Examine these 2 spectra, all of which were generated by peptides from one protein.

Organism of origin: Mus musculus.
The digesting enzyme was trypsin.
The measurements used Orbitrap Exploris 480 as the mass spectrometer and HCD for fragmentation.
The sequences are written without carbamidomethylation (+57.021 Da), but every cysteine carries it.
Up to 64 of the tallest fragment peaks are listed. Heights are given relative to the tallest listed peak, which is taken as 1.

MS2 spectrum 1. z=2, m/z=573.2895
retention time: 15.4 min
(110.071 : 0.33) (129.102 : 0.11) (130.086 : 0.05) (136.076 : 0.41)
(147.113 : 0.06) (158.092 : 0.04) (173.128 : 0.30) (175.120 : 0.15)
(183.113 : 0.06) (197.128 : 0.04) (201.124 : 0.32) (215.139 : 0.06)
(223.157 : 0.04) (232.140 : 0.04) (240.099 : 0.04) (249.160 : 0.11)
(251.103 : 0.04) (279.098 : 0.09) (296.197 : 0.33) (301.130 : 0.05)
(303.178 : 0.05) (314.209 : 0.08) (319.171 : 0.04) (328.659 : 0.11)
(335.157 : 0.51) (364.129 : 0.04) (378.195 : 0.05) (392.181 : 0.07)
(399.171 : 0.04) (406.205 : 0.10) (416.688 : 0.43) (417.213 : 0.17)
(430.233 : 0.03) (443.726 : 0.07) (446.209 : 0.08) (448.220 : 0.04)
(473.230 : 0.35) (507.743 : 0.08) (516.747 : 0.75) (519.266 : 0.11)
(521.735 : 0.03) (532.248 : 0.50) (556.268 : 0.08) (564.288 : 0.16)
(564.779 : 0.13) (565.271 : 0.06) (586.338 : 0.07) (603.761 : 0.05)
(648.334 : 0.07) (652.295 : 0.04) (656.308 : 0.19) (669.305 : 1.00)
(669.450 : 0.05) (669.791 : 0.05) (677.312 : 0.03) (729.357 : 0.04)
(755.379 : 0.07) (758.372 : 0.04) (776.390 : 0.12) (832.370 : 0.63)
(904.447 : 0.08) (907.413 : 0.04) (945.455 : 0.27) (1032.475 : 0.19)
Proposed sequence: ISLYHDNAGR (99%)
Identified fragments:
(110.071 : 0.33)(immonium H) (129.102 : 0.11)(none) (130.086 : 0.05)(none) (136.076 : 0.41)(immonium Y)
(147.113 : 0.06)(none) (158.092 : 0.04)(y1-NH3+) (173.128 : 0.30)(a2+) (175.120 : 0.15)(y1+)
(183.113 : 0.06)(b2-H2O+) (197.128 : 0.04)(none) (201.124 : 0.32)(b2+) (215.139 : 0.06)(none)
(223.157 : 0.04)(none) (232.140 : 0.04)(y2+) (240.099 : 0.04)(none) (249.160 : 0.11)(none)
(251.103 : 0.04)(none) (279.098 : 0.09)(none) (296.197 : 0.33)(b3-H2O+) (301.130 : 0.05)(internal-YH)
(303.178 : 0.05)(y3+) (314.209 : 0.08)(b3+) (319.171 : 0.04)(none) (328.659 : 0.11)(none)
(335.157 : 0.51)(y6++) (364.129 : 0.04)(none) (378.195 : 0.05)(none) (392.181 : 0.07)(none)
(399.171 : 0.04)(none) (406.205 : 0.10)(none) (416.688 : 0.43)(y7++) (417.213 : 0.17)(none)
(430.233 : 0.03)(none) (443.726 : 0.07)(none) (446.209 : 0.08)(none) (448.220 : 0.04)(none)
(473.230 : 0.35)(y8++) (507.743 : 0.08)(y9-H2O++) (516.747 : 0.75)(y9++) (519.266 : 0.11)(none)
(521.735 : 0.03)(none) (532.248 : 0.50)(y5+) (556.268 : 0.08)(none) (564.288 : 0.16)(parent-H2O++)
(564.779 : 0.13)(parent-NH3++) (565.271 : 0.06)(none) (586.338 : 0.07)(none) (603.761 : 0.05)(none)
(648.334 : 0.07)(none) (652.295 : 0.04)(none) (656.308 : 0.19)(none) (669.305 : 1.00)(y6+)
(669.450 : 0.05)(none) (669.791 : 0.05)(none) (677.312 : 0.03)(none) (729.357 : 0.04)(b6+)
(755.379 : 0.07)(none) (758.372 : 0.04)(none) (776.390 : 0.12)(none) (832.370 : 0.63)(y7+)
(904.447 : 0.08)(none) (907.413 : 0.04)(none) (945.455 : 0.27)(y8+) (1032.475 : 0.19)(none)
Apparently also in the isolation window: EIQQELSSGR, 2+, precursor 573.79. Ions: 319.171 -> y3+, 406.205 -> y4+, 648.334 -> y6+, 776.390 -> y7+, 904.447 -> y8+

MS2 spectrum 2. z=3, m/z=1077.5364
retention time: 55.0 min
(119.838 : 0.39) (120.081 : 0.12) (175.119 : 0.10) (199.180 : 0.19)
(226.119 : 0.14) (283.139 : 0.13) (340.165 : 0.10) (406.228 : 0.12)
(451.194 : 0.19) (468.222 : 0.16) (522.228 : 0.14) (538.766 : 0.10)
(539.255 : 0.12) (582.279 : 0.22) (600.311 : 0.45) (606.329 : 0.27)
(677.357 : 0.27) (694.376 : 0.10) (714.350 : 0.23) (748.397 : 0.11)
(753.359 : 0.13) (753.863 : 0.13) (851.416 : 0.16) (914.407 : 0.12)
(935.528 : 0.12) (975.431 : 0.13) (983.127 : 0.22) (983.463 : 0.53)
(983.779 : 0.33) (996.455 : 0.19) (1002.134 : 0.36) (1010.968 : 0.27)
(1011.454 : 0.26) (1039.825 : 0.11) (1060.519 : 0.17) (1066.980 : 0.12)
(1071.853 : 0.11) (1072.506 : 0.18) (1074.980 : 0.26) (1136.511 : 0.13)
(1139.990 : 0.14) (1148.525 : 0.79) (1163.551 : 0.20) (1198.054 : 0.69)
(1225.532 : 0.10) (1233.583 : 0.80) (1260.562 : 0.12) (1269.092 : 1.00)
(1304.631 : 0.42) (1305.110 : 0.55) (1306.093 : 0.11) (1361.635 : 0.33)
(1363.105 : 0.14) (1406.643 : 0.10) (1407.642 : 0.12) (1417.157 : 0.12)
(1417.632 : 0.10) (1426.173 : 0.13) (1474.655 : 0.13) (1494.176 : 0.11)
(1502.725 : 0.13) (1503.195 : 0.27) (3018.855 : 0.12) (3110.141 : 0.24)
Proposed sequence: LLGPQNAAAVFQAQNSDVQDSPQHNPEQAR (90%)
Identified fragments:
(119.838 : 0.39)(none) (120.081 : 0.12)(immonium F) (175.119 : 0.10)(y1+) (199.180 : 0.19)(a2+)
(226.119 : 0.14)(internal-PQ) (283.139 : 0.13)(internal-GPQ) (340.165 : 0.10)(none) (406.228 : 0.12)(none)
(451.194 : 0.19)(none) (468.222 : 0.16)(none) (522.228 : 0.14)(none) (538.766 : 0.10)(y9++)
(539.255 : 0.12)(none) (582.279 : 0.22)(y10++) (600.311 : 0.45)(y5+) (606.329 : 0.27)(b6-NH3+)
(677.357 : 0.27)(b7-NH3+) (694.376 : 0.10)(b7+) (714.350 : 0.23)(y6+) (748.397 : 0.11)(b8-NH3+)
(753.359 : 0.13)(y13++) (753.863 : 0.13)(y13++ iso1) (851.416 : 0.16)(y7+) (914.407 : 0.12)(none)
(935.528 : 0.12)(b10+) (975.431 : 0.13)(y17++) (983.127 : 0.22)(y27+++) (983.463 : 0.53)(y27+++ iso1)
(983.779 : 0.33)(none) (996.455 : 0.19)(none) (1002.134 : 0.36)(y28+++) (1010.968 : 0.27)(y18++)
(1011.454 : 0.26)(none) (1039.825 : 0.11)(y29+++) (1060.519 : 0.17)(none) (1066.980 : 0.12)(none)
(1071.853 : 0.11)(parent-NH3+++) (1072.506 : 0.18)(none) (1074.980 : 0.26)(y19++) (1136.511 : 0.13)(none)
(1139.990 : 0.14)(y20-NH3++) (1148.525 : 0.79)(y20++) (1163.551 : 0.20)(y10+) (1198.054 : 0.69)(y21++)
(1225.532 : 0.10)(none) (1233.583 : 0.80)(y22++) (1260.562 : 0.12)(y11-H2O+) (1269.092 : 1.00)(y23++)
(1304.631 : 0.42)(y24++) (1305.110 : 0.55)(none) (1306.093 : 0.11)(none) (1361.635 : 0.33)(y25++)
(1363.105 : 0.14)(none) (1406.643 : 0.10)(y12+) (1407.642 : 0.12)(y12+ iso1) (1417.157 : 0.12)(y26-NH3++)
(1417.632 : 0.10)(none) (1426.173 : 0.13)(none) (1474.655 : 0.13)(none) (1494.176 : 0.11)(y28-NH3++)
(1502.725 : 0.13)(y28++) (1503.195 : 0.27)(none) (3018.855 : 0.12)(none) (3110.141 : 0.24)(none)

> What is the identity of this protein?
Myotilin (Myot, Q9JIF9).

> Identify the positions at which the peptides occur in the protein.
LLGPQNAAAVFQAQNSDVQDSPQHNPEQAR (188-217), ISLYHDNAGR (394-403).

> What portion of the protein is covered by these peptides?
They cover 40 of 496 residues (8%).